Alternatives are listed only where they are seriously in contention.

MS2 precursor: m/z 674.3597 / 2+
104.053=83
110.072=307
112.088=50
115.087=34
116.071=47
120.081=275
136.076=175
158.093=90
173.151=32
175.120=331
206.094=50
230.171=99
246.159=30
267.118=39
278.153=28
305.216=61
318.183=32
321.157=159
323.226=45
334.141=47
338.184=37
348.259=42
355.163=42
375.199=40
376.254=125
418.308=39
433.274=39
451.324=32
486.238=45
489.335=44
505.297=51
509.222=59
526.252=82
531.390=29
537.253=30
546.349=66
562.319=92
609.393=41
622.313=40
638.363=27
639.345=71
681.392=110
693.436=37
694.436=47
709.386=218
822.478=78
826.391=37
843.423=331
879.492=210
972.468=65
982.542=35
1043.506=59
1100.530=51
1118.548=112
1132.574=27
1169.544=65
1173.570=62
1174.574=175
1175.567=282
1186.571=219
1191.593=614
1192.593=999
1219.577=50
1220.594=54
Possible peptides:
- [+304.2071]-AEGFLGMYR [99%]
Precursor mass error: +5.3 ppm | Bonds covered: 8 of 8 | Protein match: Mitochondrial glutamate carrier 2 (Slc25a18, Q9DB41) | Species: Mus musculus | Order not shown by the fragments: none
Matched peaks:
| m/z | ion |
|---|---|
| 104.053 | immonium M |
| 112.088 | immonium R-NH3 |
| 120.081 | immonium F |
| 136.076 | immonium Y |
| 158.093 | y1-NH3 |
| 175.120 | y1 |
| 305.216 | intact tag |
| 318.183 | int(GFL) |
| 321.157 | y2-NH3 |
| 334.141 | int(EGF) |
| 338.184 | y2 |
| 348.259 | a1 |
| 376.254 | b1 |
| 505.297 | b2 |
| 509.222 | y4-NH3 |
| 526.252 | y4 |
| 562.319 | b3 |
| 622.313 | y5-NH3 |
| 681.392 | a4 |
| 709.386 | b4 |
| 822.478 | b5 |
| 826.391 | y7-NH3 |
| 843.423 | y7 |
| 879.492 | b6 |
| 972.468 | y8 |

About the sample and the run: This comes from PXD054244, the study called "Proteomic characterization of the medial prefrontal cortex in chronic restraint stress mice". The sample was prepared from Mus musculus. Conditions of this sample: material: medial prefrontal cortex. Enzyme used for proteolysis: trypsin. The mass spectrometer was Orbitrap Fusion Lumos.